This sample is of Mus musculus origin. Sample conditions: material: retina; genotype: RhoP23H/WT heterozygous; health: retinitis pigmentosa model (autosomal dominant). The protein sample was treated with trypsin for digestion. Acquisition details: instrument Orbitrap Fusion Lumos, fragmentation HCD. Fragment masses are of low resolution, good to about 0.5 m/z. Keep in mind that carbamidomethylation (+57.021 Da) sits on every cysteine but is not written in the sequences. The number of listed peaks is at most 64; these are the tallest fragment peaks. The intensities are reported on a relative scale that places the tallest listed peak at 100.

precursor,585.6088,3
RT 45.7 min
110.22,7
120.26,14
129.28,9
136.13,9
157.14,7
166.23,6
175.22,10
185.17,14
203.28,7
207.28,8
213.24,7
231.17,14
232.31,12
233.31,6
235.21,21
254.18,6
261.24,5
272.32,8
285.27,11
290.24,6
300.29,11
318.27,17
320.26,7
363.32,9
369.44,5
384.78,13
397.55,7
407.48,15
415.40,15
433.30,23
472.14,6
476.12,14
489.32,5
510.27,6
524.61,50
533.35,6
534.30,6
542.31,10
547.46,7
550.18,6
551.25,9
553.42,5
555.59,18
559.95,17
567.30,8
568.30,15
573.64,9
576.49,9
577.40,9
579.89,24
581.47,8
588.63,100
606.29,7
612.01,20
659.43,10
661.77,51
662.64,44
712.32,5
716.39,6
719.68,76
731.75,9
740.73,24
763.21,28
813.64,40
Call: DN[Deamidated]SDFGAPHPQVQSVR (0.98)
PTMs: deamidation on N2 | Chemical formula: C74H111N23O27 | Monoisotopic mass: 1753.8020 Da | Precursor mass error: +1.5 ppm | Matched intensity: 52% | Backbone bonds with an ion: 9 of 15 | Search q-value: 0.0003 | Protein match: Beta-crystallin B2 (Crybb2, P62696) | Position in protein: 173-188 | Species: Mus musculus | Neutral mass: 1753.805 Da
Fragment assignments:
imm(H)	110.22
imm(F)	120.26
y1	175.22
a2	203.28
b2-H2O	213.24
b2	231.17
a3	290.24
b3-H2O	300.29
b3	318.27
y7++	407.48
b4	433.30
y8++	476.12
y4	489.32
y9++	524.61
y10++	559.95
y11++ or y5	588.63
y12++	661.77
y13++	719.68
y14++	763.21
y7	813.64